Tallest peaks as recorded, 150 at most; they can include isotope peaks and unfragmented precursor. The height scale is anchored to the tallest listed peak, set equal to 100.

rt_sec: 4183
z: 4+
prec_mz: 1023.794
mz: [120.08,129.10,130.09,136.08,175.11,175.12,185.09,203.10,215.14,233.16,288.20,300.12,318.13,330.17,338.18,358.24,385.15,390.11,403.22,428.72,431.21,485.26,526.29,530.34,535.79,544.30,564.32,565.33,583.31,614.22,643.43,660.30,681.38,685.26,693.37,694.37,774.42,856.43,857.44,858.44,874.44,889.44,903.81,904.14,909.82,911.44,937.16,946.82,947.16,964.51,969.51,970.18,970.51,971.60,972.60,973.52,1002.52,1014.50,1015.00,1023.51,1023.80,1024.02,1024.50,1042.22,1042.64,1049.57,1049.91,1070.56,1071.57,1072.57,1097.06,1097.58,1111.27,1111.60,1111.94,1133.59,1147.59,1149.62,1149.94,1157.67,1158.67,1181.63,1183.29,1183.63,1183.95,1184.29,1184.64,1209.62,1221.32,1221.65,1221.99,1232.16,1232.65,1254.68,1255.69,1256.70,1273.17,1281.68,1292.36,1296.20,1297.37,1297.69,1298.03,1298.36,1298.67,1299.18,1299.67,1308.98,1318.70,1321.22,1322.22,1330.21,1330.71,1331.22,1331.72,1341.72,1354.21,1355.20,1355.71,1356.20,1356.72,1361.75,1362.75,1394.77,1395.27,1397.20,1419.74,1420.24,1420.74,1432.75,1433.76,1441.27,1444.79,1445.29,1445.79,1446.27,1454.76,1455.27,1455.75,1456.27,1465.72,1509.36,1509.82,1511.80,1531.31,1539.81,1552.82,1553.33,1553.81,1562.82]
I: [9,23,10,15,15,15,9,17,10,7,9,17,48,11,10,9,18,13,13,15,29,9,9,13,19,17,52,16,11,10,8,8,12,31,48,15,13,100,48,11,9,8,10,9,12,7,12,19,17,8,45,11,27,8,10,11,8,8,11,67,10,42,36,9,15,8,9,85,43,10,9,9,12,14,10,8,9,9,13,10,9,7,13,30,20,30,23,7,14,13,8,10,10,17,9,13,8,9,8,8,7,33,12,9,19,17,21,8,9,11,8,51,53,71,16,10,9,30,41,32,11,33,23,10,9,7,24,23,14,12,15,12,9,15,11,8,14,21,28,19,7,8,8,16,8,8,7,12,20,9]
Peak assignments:
m/z 175.12: y1 +R
m/z 564.32: y5
m/z 693.37: y6 +E
m/z 856.43: y7 +Y
m/z 428.72: y7²⁺
m/z 969.51: y8 +I
m/z 485.26: y8²⁺
m/z 1070.56: y9 +T
m/z 535.79: y9²⁺
m/z 1254.68: y11 +AL
m/z 1181.63: y21²⁺
m/z 1232.16: y22²⁺ +T
m/z 1281.68: y23²⁺ +V
m/z 1330.21: y24²⁺ +P
m/z 1444.79: y26²⁺ +TK
m/z 1111.27: y29³⁺ +WEK
m/z 1183.29: y31³⁺ +TD
m/z 203.10: b2 +TT
m/z 318.13: b3 +D
m/z 431.21: b4 +L
m/z 544.30: b5 +L
m/z 1432.75: b12
m/z 1298.67: b23²⁺
m/z 1355.20: b24²⁺ +L
m/z 903.81: b24³⁺
m/z 1454.76: b26²⁺ +QA
m/z 970.18: b26³⁺
m/z 1133.59: b30³⁺
m/z 338.18: y6-H2O²⁺
m/z 1273.17: y23-NH3²⁺
m/z 1321.22: y24-H2O²⁺
m/z 185.09: b2-H2O
m/z 300.12: b3-H2O
m/z 526.29: b5-H2O
m/z 1552.82: b28-H2O²⁺
m/z 175.11: a2
m/z 403.22: a4
m/z 215.14: internal LT
m/z 330.17: internal TDL
m/z 358.24: internal KTK
m/z 120.08: F immonium
m/z 136.08: Y immonium
m/z 565.33: y5 M+1
m/z 694.37: y6 M+1
m/z 857.44: y7 M+1
m/z 858.44: y7 M+2
m/z 904.14: b24³⁺ M+1
m/z 970.51: b26³⁺ M+1
m/z 1071.57: y9 M+1
m/z 1072.57: y9 M+2
m/z 1111.60: y29³⁺ M+1
m/z 1111.94: y29³⁺ M+2
m/z 1183.63: y31³⁺ M+1
m/z 1255.69: y11 M+1
m/z 1299.18: b23²⁺ M+1
m/z 1299.67: b23²⁺ M+2
m/z 1330.71: y24²⁺ M+1
m/z 1331.22: y24²⁺ M+2
m/z 1331.72: y24²⁺ M+3
m/z 1355.71: b24²⁺ M+1
m/z 1356.20: b24²⁺ M+2
m/z 1433.76: b12 M+1
m/z 1445.29: y26²⁺ M+1
m/z 1445.79: y26²⁺ M+2
m/z 1455.27: b26²⁺ M+1
m/z 1553.33: b28-H2O²⁺ M+1
Match: TTDLLTDWEKTKPVTGNLRPEEALQALTIYEGKFGR isolated at M+1 (0.90)
Matched intensity: 56% | Cleavages seen: 20 of 35 | Taxon: Homo sapiens | Measured neutral mass: 4091.147 Da (M+1 peak)

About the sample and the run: The sample originates from Homo sapiens. Experimental condition: clinical group: histologically normal; time: fetal; material: ovary; extract: basic reversed-phase peptide fractionation; method: basic reversed-phase fractionation, LTQ Orbitrap Elite; fraction: 01. The peptides come from proteins digested with trypsin. Fragment ions were generated by HCD.